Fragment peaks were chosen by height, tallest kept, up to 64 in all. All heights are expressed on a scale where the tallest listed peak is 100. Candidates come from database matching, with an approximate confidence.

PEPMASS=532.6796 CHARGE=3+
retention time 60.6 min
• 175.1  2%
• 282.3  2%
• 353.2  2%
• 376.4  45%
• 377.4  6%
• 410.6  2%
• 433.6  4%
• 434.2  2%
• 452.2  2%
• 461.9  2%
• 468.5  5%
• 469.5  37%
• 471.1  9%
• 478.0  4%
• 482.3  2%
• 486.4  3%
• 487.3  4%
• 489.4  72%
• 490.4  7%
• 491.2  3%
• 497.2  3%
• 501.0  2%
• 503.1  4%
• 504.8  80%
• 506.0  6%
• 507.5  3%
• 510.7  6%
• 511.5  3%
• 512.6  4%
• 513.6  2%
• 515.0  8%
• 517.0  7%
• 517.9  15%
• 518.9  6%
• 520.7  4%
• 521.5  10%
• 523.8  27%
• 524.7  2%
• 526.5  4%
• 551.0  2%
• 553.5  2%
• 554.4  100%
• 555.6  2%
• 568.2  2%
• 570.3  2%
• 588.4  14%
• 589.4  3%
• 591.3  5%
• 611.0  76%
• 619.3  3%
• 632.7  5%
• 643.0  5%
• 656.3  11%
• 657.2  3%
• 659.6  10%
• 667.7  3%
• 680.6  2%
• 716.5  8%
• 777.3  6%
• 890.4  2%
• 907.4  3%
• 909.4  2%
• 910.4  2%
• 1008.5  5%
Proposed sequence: [TMT6plex]-QAQVPLAAVIK[TMT6plex]
Reliability: 99%
Error: -0.4 ppm | Share of listed intensity explained: 68% | Bond coverage: 5 of 10 | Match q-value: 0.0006 | Organism: Mus musculus | Order taken from the database: Q1-V4, P5-A7
Annotation:
376.4	y(1)
469.5	b(7)(2+)
471.1	y(7)(2+)
489.4	y(2)
490.4	y(2)+i
504.8	b(8)(2+)
554.4	b(9)(2+)
588.4	y(3)
589.4	y(3)+i
611.0	b(10)(2+)
656.3	b(4)
657.2	b(4)+i
659.6	y(4)
1008.5	b(8)

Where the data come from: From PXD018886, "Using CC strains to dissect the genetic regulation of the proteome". Origin (species): Mus musculus. Conditions of this sample: material: liver; strain: Collaborative Cross inbred strains (mixed); mixed: 10 Collaborative Cross mice of both sexes plus pooled reference channel. Protease: trypsin. Spectra were acquired by CID fragmentation; the instrument was Orbitrap Fusion Lumos. Fragment tolerance: 0.5 m/z.